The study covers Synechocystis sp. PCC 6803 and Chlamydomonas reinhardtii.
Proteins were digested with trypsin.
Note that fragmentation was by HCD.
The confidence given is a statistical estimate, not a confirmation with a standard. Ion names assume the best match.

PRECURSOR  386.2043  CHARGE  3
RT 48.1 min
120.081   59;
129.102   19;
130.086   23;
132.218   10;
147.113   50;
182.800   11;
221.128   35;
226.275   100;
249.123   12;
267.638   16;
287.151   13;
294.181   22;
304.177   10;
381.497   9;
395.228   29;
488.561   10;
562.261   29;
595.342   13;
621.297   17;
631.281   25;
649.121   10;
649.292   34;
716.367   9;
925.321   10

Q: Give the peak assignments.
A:
imm(F)	120.081
y1	147.113
internal-TF-CO	221.128
b5	649.292
y3	395.228
b4	562.261
b5-H2O	631.281
y1-NH3	130.086
y2	294.181
y1-H2O	129.102
a5	621.297
b2-NH3	287.151
y5	595.342
internal-TF	249.123
b2	304.177

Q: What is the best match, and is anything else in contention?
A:
* FREESLTFK | 0.99